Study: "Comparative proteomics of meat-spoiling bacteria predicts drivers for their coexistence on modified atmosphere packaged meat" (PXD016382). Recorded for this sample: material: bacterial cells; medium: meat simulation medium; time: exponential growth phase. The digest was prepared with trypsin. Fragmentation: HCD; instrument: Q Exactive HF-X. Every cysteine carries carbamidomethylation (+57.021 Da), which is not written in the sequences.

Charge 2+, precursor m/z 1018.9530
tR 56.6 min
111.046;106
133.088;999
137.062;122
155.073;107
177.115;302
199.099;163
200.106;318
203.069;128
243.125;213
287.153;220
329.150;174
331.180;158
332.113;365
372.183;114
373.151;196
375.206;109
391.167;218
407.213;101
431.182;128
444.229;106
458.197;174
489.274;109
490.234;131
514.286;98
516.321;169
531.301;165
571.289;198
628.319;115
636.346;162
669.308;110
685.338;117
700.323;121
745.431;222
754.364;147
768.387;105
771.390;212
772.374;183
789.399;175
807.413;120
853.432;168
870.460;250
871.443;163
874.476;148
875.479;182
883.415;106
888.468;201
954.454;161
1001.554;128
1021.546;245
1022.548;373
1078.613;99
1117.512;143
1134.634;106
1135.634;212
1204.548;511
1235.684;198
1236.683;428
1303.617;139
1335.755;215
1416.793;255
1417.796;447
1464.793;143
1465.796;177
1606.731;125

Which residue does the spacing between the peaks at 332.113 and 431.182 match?
Observed 99.069, residue mass 99.068, matched to valine (V).

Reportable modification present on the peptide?
The answer is no.

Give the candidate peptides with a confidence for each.
SDEVSDTVSYADVFDTMR
Probability correct: 0.99

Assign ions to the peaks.
b2 203.069 | b3 332.113 | y3 407.213 | b4 431.182 | y5 669.308 | y6 768.387 | y7 883.415 | y8 954.454 | y9 1117.512 | y10 1204.548 | y11 1303.617 | y14 1606.731
Another precursor seems to contribute: AQEELEVTLFEGTAGGGVVK/2 at m/z 1017.54, with b2 200.106 | b3 329.150 | b4 458.197 | y6 516.321 | b6 700.323 | y9 745.431 | y10 874.476 | y11 1021.546 | y12 1134.634 | y13 1235.684